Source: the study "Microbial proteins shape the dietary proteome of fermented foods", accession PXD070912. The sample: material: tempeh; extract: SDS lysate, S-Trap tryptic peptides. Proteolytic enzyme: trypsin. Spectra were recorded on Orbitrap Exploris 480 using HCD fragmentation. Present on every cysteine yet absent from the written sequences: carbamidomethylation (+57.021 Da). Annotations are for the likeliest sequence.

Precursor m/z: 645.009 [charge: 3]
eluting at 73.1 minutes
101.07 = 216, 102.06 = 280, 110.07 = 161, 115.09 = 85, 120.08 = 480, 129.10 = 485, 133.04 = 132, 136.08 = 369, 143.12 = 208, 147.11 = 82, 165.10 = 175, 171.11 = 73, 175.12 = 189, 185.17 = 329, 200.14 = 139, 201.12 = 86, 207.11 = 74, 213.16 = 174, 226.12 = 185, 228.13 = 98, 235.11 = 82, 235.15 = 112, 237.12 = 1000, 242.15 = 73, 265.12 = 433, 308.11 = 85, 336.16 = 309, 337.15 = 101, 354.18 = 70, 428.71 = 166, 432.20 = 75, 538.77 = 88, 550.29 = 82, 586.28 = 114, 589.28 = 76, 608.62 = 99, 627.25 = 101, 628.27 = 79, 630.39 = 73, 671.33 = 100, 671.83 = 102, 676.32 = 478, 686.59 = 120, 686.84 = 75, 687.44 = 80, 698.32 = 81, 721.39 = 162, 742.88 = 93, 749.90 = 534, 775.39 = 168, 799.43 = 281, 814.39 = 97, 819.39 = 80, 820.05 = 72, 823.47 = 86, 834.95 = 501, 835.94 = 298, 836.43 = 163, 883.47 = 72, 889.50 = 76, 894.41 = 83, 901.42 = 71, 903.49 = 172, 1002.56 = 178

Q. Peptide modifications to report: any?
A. Nope.

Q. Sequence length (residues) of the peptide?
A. Residue count: 17.

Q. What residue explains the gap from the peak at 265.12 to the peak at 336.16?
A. The gap amounts to 71.04; the matching residue is alanine (A) at residue mass 71.04.

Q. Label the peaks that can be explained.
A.
- y1 +R, 175.12
- y3 +PC, 432.20
- y5 +PF, 676.32
- y6 +V, 775.39
- y7 +K, 903.49
- y8 +V, 1002.56
- y12²⁺, 721.39
- y13²⁺ +G, 749.90
- y14²⁺ +V, 799.43
- y15²⁺ +A, 834.95
- b2 +TY, 265.12
- b3 +A, 336.16
- a2, 237.12
- int(AV-CO), 143.12
- int(AV), 171.11
- int(AVG), 228.13
- immonium E, 102.06
- immonium F, 120.08
- immonium C(cam), 133.04
- immonium Y, 136.08

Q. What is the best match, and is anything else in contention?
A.
1. TYAVGPNEVVKVPFPCR (very high, 99%)